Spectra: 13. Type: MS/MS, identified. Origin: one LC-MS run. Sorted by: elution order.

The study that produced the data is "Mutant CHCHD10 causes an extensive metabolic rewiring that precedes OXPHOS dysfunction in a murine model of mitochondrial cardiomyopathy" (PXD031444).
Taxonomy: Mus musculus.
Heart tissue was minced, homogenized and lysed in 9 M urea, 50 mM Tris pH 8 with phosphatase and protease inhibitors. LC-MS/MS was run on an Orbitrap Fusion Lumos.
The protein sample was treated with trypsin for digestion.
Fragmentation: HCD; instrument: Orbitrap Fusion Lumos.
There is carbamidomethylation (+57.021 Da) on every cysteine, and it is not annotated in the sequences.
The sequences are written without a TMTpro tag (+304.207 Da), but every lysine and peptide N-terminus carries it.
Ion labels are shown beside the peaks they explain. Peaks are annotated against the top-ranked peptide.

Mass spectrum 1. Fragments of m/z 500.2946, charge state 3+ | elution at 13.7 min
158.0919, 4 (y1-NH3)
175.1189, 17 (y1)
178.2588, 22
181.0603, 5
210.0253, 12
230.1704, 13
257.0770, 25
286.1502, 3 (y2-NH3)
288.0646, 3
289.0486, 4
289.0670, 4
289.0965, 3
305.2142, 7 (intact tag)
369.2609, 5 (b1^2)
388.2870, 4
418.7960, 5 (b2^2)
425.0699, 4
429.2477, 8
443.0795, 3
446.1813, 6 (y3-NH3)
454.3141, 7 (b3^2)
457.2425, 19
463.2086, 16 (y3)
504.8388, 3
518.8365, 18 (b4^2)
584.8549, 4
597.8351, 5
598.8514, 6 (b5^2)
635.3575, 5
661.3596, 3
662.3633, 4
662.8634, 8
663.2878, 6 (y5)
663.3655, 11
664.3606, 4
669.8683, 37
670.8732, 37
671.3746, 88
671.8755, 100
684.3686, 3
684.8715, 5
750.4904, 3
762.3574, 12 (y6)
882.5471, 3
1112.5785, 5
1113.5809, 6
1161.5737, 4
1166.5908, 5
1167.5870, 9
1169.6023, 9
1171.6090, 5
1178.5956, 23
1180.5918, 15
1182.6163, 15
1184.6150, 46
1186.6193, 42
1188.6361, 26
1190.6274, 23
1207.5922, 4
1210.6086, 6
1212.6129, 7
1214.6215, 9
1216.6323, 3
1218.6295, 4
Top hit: KVAECQR
Posterior probability: 0.90
Mods: only the fixed ones
Matched intensity: 14%
Protein: Hsp90 co-chaperone Cdc37 (Cdc37, Q61081)
Neutral mass: 1497.862 Da

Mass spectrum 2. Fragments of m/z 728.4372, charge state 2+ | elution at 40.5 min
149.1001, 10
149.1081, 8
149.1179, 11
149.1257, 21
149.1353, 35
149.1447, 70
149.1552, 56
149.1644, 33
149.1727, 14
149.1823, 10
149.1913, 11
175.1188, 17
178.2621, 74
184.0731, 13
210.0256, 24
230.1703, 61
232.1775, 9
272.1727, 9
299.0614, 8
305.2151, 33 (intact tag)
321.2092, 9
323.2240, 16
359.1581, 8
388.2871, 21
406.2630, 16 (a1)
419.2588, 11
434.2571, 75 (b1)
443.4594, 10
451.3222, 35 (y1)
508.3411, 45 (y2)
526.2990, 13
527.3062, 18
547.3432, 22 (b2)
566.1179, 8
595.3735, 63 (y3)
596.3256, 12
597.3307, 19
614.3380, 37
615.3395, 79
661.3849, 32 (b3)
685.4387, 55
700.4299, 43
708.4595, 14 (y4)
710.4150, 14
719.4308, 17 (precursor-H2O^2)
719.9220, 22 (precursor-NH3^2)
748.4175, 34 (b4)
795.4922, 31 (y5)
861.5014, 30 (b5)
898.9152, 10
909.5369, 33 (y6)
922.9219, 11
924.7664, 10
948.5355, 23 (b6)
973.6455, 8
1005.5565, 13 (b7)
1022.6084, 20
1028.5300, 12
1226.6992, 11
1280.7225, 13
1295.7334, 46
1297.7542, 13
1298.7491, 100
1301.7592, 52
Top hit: EINSLSGK
Posterior probability: 0.99
Mods: only the fixed ones
Matched intensity: 31%
Protein: Coiled-coil domain-containing protein 22 (Ccdc22, Q9JIG7)
Neutral mass: 1454.860 Da

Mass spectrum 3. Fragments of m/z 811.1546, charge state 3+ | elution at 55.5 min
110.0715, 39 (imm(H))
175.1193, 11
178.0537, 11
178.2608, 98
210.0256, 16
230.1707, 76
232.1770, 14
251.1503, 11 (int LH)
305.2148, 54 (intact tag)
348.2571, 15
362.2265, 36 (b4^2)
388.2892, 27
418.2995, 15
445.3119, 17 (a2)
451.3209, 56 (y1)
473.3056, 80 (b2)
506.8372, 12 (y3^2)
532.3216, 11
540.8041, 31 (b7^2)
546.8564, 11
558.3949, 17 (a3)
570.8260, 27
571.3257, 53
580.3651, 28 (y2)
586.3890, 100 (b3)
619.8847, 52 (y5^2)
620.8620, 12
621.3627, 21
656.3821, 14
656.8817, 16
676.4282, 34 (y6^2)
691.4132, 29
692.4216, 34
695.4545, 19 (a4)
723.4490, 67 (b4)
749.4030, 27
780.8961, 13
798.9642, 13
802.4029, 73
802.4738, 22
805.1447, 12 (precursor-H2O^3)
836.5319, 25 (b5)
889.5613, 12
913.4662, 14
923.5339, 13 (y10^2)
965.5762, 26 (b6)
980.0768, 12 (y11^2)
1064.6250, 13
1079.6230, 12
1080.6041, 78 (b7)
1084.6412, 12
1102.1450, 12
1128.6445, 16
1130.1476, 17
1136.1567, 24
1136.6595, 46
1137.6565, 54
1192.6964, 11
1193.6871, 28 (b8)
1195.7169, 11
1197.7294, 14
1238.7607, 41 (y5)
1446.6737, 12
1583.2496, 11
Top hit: PALHIEDLPEKEK
Posterior probability: 0.99
Mods: only the fixed ones
Matched intensity: 48%
Protein: Guanine nucleotide-binding protein G(I)/G(S)/G(O) subunit gamma-11 (Gng11, P61953)
Neutral mass: 2430.442 Da

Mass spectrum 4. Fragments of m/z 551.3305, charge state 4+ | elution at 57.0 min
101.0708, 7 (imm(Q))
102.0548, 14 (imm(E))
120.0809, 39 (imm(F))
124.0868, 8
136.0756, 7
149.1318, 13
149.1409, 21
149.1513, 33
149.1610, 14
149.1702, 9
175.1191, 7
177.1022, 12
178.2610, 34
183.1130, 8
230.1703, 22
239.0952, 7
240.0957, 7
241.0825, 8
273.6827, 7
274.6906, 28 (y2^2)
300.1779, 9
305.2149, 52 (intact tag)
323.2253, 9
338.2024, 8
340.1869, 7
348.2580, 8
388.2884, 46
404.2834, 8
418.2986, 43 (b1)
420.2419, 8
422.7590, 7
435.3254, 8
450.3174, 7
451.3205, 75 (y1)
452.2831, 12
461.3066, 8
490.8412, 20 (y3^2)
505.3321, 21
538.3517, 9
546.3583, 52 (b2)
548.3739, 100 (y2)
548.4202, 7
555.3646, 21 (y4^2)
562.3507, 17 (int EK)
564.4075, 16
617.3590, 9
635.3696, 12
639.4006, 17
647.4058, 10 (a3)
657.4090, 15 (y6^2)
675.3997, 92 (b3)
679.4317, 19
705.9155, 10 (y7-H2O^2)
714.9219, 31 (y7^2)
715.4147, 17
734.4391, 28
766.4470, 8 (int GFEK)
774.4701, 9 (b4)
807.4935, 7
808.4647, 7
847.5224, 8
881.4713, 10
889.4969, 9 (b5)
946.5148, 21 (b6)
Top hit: LQEVDGFEKPK
Posterior probability: 0.99
Mods: only the fixed ones
Matched intensity: 55%
Protein: rRNA N(6)-adenosine-methyltransferase METTL5 (Mettl5, Q8K1A0)
Neutral mass: 2201.293 Da

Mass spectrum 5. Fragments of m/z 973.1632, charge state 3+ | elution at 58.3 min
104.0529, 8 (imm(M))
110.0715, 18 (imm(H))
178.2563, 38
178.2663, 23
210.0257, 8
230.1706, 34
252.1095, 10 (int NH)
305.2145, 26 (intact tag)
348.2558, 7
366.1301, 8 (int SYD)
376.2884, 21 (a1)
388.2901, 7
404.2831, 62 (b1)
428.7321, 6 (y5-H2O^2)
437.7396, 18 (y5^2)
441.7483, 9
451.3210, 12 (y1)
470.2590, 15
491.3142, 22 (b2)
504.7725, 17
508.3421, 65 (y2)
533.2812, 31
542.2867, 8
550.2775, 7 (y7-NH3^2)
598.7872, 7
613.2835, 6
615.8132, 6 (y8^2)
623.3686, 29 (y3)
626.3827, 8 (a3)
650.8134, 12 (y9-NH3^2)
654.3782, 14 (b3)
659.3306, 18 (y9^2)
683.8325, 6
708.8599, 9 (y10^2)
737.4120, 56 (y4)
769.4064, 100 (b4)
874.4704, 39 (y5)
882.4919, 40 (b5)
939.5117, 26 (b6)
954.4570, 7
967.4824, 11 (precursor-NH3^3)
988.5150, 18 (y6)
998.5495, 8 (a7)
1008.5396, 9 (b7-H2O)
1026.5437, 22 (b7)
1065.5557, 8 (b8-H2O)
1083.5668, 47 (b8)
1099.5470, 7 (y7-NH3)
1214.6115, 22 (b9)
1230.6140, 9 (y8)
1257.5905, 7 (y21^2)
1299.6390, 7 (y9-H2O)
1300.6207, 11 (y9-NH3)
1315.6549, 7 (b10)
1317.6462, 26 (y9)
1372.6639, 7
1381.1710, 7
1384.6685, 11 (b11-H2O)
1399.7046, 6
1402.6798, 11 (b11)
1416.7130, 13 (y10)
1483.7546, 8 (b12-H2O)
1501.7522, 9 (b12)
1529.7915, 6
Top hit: VSYDLGSGMTSVVSNQNHNDGK
Posterior probability: 0.99
Mods: only the fixed ones
Matched intensity: 79%
Protein: Laminin subunit alpha-2 (Lama2, Q60675)
Neutral mass: 2916.468 Da

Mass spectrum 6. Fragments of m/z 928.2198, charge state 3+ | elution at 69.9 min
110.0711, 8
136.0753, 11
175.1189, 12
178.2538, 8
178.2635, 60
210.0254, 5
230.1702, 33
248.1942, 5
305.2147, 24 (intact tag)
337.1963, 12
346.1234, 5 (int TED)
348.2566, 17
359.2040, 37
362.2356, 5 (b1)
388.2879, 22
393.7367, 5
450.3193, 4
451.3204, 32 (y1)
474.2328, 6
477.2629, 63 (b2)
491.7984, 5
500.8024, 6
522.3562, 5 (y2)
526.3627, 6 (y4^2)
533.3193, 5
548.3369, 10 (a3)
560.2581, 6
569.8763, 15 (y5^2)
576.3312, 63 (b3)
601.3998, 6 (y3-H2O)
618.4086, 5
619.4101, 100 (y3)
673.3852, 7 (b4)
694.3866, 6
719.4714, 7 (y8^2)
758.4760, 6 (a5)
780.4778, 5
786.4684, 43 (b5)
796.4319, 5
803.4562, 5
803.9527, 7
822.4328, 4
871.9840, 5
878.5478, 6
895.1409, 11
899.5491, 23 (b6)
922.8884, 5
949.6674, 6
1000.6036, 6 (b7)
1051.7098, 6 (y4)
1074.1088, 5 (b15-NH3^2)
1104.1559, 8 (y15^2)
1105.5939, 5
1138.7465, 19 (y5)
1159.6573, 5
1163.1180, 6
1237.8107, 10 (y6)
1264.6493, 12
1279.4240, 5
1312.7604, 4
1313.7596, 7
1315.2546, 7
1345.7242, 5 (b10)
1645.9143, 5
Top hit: GDVPILTTEDSIVSKPAK
Posterior probability: 0.99
Mods: only the fixed ones
Matched intensity: 55%
Protein: Metaxin (Mtx3, D3YTP3)
Neutral mass: 2781.638 Da

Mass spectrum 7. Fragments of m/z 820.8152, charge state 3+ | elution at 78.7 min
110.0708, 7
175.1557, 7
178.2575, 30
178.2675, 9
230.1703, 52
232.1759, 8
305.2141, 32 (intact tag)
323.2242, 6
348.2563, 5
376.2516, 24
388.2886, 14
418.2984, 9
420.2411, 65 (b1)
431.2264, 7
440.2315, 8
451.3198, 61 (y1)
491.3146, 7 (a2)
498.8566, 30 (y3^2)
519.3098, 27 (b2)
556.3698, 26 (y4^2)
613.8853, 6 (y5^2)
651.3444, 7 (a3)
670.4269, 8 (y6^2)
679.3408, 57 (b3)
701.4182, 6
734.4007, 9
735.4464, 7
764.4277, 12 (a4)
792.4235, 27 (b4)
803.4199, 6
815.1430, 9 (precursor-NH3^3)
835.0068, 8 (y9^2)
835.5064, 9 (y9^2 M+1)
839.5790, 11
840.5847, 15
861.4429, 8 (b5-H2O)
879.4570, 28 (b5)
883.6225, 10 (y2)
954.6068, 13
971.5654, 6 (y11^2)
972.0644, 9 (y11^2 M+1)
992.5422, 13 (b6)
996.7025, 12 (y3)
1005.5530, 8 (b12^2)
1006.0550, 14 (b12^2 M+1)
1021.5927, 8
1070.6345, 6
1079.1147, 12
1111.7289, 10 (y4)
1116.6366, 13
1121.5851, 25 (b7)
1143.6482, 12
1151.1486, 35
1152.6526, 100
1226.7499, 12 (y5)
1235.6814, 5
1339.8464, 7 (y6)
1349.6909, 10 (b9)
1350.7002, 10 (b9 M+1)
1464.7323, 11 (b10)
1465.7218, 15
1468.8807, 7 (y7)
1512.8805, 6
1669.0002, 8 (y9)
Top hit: DVCISLEIDDLKK
Posterior probability: 0.99
Mods: only the fixed ones
Matched intensity: 56%
Neutral mass: 2459.424 Da

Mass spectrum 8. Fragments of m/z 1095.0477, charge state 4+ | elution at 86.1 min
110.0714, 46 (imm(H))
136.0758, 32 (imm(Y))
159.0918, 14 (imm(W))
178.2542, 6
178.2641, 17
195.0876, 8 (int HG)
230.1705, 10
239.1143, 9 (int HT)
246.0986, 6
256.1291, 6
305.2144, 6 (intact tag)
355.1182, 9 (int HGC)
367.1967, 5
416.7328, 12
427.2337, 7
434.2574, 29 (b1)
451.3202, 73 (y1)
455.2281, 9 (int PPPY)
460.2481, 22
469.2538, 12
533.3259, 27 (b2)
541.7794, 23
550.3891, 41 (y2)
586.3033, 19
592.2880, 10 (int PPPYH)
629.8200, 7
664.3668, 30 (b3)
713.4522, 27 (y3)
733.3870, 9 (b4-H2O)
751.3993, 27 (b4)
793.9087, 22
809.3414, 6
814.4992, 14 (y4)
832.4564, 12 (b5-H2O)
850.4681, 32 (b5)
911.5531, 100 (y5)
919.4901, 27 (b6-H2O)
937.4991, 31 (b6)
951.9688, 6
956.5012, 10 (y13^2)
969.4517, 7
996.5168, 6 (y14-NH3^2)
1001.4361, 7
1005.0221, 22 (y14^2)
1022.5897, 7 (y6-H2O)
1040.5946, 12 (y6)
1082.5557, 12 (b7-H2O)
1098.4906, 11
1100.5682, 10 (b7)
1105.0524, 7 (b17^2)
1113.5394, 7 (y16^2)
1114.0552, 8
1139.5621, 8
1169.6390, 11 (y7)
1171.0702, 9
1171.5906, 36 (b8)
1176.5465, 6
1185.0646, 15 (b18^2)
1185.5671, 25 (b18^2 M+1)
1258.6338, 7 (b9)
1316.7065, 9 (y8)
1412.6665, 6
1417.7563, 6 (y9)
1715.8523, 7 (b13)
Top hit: EVMSVSYASTNLEWLHGCPPPYHTFEEPTYVK
Posterior probability: 0.99
Mods: only the fixed ones
Matched intensity: 77%
Neutral mass: 4376.162 Da

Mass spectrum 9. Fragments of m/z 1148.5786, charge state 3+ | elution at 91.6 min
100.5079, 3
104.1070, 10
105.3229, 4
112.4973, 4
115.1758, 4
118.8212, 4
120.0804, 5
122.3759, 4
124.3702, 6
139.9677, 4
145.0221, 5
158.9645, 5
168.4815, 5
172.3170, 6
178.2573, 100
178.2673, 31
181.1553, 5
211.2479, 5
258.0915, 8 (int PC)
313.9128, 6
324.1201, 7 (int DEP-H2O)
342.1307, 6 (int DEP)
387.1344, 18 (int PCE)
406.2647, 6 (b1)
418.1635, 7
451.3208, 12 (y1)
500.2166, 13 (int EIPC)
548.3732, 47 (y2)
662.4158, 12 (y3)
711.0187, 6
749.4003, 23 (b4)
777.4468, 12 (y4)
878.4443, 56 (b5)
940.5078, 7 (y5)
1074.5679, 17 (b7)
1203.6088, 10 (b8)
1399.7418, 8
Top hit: TIDDEPVEETEIPCEISELYDNPK
Posterior probability: 0.90
Mods: only the fixed ones
Matched intensity: 52%
Protein: Opalin (Opalin, Q7M750)
Neutral mass: 3442.714 Da

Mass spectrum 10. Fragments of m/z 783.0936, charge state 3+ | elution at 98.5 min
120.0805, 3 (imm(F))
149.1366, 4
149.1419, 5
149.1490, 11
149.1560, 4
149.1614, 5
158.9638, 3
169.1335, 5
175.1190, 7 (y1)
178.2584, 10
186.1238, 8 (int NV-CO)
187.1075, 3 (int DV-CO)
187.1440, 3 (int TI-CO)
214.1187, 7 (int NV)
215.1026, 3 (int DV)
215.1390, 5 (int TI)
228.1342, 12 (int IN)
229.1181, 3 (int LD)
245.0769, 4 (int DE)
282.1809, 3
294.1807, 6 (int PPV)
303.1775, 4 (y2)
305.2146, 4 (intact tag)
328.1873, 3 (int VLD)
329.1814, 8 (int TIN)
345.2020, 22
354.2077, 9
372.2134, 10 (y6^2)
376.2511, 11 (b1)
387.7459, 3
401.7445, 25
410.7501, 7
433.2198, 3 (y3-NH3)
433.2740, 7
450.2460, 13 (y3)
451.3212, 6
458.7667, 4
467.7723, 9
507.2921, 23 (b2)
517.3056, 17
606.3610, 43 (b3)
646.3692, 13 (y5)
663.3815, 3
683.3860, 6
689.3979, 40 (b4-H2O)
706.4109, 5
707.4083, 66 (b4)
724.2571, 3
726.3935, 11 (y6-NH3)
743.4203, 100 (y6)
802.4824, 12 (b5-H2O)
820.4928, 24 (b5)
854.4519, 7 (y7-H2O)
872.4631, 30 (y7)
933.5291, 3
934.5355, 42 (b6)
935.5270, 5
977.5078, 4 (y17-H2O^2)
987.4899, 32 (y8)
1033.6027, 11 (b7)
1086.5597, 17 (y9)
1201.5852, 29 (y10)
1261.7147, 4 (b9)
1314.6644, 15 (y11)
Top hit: AMVTINVLDVDEPPVFQR
Posterior probability: 0.99
Mods: only the fixed ones
Matched intensity: 78%
Protein: Cadherin-5 (Cdh5, P55284)
Neutral mass: 2346.259 Da

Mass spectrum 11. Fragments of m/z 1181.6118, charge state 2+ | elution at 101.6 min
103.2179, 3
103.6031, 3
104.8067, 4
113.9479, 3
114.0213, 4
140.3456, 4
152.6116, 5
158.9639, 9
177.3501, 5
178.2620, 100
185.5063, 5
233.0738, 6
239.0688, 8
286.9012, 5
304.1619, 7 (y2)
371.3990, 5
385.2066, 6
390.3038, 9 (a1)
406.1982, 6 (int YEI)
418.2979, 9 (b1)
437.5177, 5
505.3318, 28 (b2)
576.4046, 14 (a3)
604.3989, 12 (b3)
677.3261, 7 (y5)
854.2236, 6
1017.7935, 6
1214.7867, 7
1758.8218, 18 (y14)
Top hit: LSVPYLSVTEYEIMEER
Posterior probability: 0.90
Mods: only the fixed ones
Matched intensity: 36%
Neutral mass: 2361.209 Da

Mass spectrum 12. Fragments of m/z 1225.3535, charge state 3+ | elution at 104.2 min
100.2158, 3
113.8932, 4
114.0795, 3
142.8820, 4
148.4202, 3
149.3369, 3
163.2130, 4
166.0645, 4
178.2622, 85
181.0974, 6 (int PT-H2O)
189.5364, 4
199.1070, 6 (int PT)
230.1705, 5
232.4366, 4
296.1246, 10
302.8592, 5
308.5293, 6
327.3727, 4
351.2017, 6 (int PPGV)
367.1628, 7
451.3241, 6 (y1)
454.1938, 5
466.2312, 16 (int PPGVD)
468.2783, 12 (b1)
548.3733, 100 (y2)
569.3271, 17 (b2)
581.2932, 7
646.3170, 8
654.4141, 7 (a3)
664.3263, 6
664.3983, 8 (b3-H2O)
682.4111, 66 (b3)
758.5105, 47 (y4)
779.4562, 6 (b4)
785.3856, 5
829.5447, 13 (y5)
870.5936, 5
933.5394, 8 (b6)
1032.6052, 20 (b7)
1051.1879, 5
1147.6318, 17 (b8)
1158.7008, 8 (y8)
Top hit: YTLPPGVDPTLVSSSLSPEGTLTVEAPLPK
Posterior probability: 0.90
Mods: only the fixed ones
Matched intensity: 65%
Protein: Heat shock protein beta-1 (Hspb1, P14602)
Neutral mass: 3673.039 Da

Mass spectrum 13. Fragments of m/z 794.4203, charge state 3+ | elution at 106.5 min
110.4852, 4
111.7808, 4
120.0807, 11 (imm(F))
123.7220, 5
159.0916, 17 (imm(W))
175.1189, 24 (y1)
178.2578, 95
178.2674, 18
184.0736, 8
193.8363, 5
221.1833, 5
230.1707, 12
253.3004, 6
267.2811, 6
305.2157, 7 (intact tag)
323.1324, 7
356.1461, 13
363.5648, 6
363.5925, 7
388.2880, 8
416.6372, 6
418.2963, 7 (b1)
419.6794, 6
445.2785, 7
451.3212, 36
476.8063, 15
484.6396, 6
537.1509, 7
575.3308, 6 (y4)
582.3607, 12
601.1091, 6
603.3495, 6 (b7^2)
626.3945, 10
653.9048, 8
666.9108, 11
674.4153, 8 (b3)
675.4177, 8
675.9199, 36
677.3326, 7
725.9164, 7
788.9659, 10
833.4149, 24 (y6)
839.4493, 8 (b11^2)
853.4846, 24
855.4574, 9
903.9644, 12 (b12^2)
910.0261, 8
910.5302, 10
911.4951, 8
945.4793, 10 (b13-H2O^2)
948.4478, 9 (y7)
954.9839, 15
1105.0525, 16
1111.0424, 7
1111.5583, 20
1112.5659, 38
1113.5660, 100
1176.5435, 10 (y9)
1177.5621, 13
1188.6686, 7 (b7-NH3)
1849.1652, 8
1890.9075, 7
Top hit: LQQLFRDVEDEETWIR
Posterior probability: 0.99
Mods: only the fixed ones
Matched intensity: 19%
Protein: Spectrin alpha chain, non-erythrocytic 1 (Sptan1, P16546)
Neutral mass: 2380.239 Da